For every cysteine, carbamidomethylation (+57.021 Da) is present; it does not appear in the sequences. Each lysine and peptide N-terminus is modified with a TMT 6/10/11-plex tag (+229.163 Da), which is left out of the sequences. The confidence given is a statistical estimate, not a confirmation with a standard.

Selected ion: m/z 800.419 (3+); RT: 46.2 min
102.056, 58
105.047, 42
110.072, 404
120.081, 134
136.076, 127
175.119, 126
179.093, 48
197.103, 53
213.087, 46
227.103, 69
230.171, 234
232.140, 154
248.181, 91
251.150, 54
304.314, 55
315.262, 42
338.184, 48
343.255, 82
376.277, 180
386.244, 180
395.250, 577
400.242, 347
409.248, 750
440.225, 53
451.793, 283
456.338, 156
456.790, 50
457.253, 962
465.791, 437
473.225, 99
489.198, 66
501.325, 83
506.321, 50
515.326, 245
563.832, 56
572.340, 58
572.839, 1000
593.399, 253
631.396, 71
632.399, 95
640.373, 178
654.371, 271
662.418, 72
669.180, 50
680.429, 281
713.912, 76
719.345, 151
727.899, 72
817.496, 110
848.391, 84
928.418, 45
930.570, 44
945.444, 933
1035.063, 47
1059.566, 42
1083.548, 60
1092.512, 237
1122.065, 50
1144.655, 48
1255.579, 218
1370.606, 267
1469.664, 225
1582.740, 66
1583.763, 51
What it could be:
* ILHSHLVDYFPEFDGPQR | secure, 99%
PTMs: only the fixed ones
Elemental formula: C109[13C]4H164N27[15N]O30
Calculated monoisotopic mass: 2398.2273 Da
Explained intensity: 77%
Bonds covered: 14 of 17
Assignments:
175.119,y(1) +R
457.253,y(4) +GPQ
719.345,y(6) +FD
848.391,y(7) +E
945.444,y(8) +P
473.225,y(8)^2+
1092.512,y(9) +F
1255.579,y(10) +Y
1370.606,y(11) +D
1469.664,y(12) +V
1582.740,y(13) +L
343.255,b(1) +I
456.338,b(2) +L
593.399,b(3) +H
680.429,b(4) +S
817.496,b(5) +H
409.248,b(5)^2+
930.570,b(6) +L
465.791,b(6)^2+
515.326,b(7)^2+ +V
572.839,b(8)^2+ +D
654.371,b(9)^2+ +Y
727.899,b(10)^2+ +F
440.225,y(4)-17
928.418,y(8)-17
662.418,b(4)-18
400.242,b(5)-18^2+
456.790,b(6)-18^2+
506.321,b(7)-18^2+
563.832,b(8)-18^2+
315.262,a(1)
227.103,int PE
251.150,int LH
338.184,int LHS
489.198,int PEFD
102.056,imm E
110.072,imm H
120.081,imm F
136.076,imm Y
230.171,cleaved tag

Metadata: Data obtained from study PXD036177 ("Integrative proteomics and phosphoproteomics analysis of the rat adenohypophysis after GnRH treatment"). The sample material stems from Rattus norvegicus. Sample details: material: adenohypophysis; multiplexed conditions: negative control and GnRH (gonadorelin) treated. The proteins underwent trypsin digestion. Fragmentation by HCD; spectra measured on Q Exactive HF.